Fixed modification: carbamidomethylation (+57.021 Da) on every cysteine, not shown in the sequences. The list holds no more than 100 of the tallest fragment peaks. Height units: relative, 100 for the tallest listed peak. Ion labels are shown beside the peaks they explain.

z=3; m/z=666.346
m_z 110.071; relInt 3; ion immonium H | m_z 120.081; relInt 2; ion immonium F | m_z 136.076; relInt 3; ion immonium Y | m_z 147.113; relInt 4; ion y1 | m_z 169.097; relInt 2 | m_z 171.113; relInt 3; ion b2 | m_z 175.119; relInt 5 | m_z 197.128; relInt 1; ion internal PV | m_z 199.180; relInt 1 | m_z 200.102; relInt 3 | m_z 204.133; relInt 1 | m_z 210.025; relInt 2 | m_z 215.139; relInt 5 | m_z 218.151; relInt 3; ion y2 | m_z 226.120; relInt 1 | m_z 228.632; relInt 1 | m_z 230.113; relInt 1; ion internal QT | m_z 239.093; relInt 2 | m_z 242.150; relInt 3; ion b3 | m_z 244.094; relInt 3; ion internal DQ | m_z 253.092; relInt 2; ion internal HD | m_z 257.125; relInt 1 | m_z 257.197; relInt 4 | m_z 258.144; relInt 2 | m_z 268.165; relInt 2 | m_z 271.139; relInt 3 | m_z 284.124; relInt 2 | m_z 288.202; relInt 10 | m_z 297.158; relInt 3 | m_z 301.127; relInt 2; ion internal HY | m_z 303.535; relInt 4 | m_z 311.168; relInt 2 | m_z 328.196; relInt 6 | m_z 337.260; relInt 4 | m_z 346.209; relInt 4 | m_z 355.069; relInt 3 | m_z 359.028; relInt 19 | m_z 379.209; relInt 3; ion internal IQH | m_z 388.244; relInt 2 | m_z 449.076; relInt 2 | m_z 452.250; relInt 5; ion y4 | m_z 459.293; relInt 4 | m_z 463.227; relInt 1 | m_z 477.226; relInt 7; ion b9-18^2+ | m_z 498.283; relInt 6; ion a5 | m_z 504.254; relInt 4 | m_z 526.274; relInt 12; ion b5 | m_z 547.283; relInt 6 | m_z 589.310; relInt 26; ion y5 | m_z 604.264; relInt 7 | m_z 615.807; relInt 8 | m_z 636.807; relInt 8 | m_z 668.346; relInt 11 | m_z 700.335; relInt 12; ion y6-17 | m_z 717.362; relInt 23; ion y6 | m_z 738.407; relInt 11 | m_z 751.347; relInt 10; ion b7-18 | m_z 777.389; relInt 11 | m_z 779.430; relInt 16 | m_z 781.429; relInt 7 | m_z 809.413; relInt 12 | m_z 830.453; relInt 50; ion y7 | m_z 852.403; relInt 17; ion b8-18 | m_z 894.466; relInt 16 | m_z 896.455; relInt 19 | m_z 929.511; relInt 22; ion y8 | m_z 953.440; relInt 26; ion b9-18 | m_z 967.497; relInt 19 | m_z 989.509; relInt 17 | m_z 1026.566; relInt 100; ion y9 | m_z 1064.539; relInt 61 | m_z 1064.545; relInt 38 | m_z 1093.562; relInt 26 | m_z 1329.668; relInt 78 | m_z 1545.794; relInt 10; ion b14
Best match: LGAFHDQTTPVIQHYAAK
Probability: 0.99
Modifications: none; Calculated monoisotopic mass: 1996.0167 Da; Matched intensity: 43%; Backbone bonds with an ion: 11 of 17; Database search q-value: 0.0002; Source protein: adenylate kinase (CHLRE_12g557600v5, A0A2K3D5Q3); Protein positions: 200-217; Species: Chlamydomonas reinhardtii; Order taken from the database: L1-G2, F4-H5, D6-T9, Y15-A16

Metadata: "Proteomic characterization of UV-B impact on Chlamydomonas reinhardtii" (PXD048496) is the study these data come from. Sample origin: Chlamydomonas reinhardtii. The sample: material: cells, membrane-enriched pellet; treatment: UV-B; time: 16 h; medium: High Salt Medium. The proteins were cleaved with trypsin. Analysis was carried out on Q Exactive HF.